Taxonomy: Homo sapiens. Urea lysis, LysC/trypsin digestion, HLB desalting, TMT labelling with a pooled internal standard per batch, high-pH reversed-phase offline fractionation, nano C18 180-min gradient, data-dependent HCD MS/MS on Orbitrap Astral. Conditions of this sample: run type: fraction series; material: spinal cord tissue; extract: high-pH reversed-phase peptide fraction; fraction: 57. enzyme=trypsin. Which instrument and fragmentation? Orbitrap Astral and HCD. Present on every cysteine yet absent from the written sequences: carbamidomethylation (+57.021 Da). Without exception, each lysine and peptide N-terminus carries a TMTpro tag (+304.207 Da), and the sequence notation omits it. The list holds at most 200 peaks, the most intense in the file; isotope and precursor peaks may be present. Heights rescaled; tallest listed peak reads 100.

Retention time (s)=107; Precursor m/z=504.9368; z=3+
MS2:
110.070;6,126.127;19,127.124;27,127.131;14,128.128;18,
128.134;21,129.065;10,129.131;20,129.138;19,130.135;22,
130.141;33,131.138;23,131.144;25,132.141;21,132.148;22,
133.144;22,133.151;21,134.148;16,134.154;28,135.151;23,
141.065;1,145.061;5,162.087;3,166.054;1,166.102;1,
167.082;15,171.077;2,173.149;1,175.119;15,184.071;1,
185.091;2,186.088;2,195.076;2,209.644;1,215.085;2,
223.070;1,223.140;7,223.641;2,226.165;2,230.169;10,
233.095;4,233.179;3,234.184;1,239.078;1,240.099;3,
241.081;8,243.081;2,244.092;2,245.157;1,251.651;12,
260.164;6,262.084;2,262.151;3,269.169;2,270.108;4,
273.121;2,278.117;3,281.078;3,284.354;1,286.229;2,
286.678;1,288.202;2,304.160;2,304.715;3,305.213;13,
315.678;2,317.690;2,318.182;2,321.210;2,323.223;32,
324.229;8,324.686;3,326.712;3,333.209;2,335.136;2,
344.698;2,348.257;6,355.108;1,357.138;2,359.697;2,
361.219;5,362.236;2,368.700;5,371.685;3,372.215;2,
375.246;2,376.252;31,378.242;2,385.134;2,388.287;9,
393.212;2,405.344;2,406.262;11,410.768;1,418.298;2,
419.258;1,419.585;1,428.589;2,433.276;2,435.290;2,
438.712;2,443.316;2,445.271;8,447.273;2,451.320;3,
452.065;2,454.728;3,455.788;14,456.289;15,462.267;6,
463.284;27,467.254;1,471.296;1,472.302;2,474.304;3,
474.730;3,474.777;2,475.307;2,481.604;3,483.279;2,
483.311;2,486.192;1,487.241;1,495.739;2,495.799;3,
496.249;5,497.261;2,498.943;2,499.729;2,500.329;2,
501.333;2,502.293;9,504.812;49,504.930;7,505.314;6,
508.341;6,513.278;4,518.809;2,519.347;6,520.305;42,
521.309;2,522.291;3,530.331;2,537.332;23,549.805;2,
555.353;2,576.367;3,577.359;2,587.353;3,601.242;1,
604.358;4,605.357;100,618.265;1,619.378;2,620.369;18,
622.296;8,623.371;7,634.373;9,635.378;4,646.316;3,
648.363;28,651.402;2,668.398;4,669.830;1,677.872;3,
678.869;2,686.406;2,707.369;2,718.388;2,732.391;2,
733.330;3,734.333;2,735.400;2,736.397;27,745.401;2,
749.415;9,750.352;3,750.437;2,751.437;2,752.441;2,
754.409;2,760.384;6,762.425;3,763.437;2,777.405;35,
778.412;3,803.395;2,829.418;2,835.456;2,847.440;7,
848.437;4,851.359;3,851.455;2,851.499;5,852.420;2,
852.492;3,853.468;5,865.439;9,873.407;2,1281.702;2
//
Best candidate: ASGQEMN[Ammonia-loss]GK (prob. 0.75)
Fragment assignments:
126.127 reporter ion
127.124 reporter ion
127.131 reporter ion
128.128 reporter ion
128.134 reporter ion
129.131 reporter ion
129.138 reporter ion
130.135 reporter ion
130.141 reporter ion
131.138 reporter ion
131.144 reporter ion
132.141 reporter ion
132.148 reporter ion
133.144 reporter ion
133.151 reporter ion
134.148 reporter ion
134.154 reporter ion
135.151 reporter ion
145.061 int. SG
186.088 int. GQ
226.165 y1 2+
273.121 int. SGQ
305.213 whole tag
348.257 a1
368.700 y4 2+
376.252 b1
435.290 a2
445.271 b2-H2O
451.320 y1
463.284 b2
502.293 b3-H2O
508.341 y2
520.305 b3
521.309 b3 iso1
605.357 y3
620.369 a4
648.363 b4
718.388 y4-H2O
736.397 y4
749.415 a5
760.384 b5-NH3
777.405 b5
778.412 b5 iso1
865.439 y5